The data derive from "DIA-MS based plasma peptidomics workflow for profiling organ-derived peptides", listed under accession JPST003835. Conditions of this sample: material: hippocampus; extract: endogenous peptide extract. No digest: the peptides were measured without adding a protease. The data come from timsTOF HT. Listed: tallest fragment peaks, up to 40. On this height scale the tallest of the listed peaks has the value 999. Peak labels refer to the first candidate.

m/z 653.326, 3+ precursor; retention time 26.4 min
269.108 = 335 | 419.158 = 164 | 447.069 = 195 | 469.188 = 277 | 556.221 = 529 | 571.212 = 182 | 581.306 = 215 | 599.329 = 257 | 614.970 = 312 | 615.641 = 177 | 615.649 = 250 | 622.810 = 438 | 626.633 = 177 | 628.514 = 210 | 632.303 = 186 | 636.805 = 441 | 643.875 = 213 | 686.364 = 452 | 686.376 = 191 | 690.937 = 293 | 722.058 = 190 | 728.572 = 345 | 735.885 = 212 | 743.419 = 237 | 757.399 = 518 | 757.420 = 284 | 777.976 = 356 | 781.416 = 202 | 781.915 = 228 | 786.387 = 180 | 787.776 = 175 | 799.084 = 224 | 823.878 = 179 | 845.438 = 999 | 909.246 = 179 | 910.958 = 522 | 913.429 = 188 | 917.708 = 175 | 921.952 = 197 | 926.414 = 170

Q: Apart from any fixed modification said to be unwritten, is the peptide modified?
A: The answer is no.

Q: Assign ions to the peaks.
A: 599.329 y5; 686.364 y6; 757.399 y7; 581.306 y10 2+; 845.438 y15 2+; 910.958 y16 2+; 269.108 b2; 469.188 b4; 556.221 b5; 926.414 b8; 636.805 b11 2+; 921.952 b16 2+; 913.429 b16-NH3 2+; 419.158 internal-MEAS

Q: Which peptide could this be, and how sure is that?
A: HMEASLQEFKASPRMVP - 0.99

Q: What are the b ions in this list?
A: b2, b4, b5, b8, b11 and b16.

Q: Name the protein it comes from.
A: Insulin-like growth factor-binding protein 5 (Igfbp5, Q07079), residues 194 to 210.

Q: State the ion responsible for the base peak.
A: What appears at m/z 845.438 is y15 2+, namely the last 15 residues (EASLQEFKASPRMVP), charge 2+.